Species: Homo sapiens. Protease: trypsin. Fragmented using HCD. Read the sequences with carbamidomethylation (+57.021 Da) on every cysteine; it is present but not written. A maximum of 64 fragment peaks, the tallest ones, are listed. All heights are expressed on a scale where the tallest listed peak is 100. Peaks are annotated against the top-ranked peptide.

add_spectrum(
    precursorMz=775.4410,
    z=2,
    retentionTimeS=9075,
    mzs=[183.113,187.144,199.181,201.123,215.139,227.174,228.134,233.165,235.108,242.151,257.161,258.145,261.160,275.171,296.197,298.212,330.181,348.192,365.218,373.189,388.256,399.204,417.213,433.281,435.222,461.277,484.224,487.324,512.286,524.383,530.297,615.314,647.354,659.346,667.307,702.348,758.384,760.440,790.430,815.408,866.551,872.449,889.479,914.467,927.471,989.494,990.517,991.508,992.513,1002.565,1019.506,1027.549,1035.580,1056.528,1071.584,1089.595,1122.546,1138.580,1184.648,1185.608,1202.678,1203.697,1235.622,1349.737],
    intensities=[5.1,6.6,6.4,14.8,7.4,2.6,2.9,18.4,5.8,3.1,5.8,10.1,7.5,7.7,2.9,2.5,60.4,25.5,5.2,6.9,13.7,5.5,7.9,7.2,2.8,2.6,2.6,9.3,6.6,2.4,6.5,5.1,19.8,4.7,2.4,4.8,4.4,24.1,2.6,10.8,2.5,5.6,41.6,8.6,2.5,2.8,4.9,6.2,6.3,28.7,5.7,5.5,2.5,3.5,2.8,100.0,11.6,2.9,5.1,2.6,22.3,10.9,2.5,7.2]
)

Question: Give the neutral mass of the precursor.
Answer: 1548.867 Da, obtained as 2 × (m/z − 1.00728).

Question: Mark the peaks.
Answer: 275.171 [y2] | 388.256 [y3] | 487.324 [y4] | 647.354 [y5] | 760.440 [y6] | 889.479 [y7] | 1002.565 [y8] | 1089.595 [y9] | 1202.678 [y10] | 1349.737 [y11] | 201.123 [b2] | 348.192 [b3] | 461.277 [b4] | 790.430 [b7] | 257.161 [y2-H2O] | 258.145 [y2-NH3] | 872.449 [y7-NH3] | 1071.584 [y9-H2O] | 183.113 [b2-H2O] | 330.181 [b3-H2O] | 530.297 [b5-H2O] | 433.281 [a4] | 233.165 [internal-FI-CO] | 235.108 [internal-SF] | 242.151 [internal-LQ] | 261.160 [internal-FI] | 373.189 [internal-LCV] | 435.222 [internal-SFIS]

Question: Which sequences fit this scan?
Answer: LSFISLELCVLQK
Confidence: 99%
Other contenders: -

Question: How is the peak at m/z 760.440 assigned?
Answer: What appears at m/z 760.440 is y6, namely the last 6 residues (LCVLQK), charge 1+.

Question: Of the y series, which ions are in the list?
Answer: y2, y3, y4, y5, y6, y7, y8, y9, y10 and y11.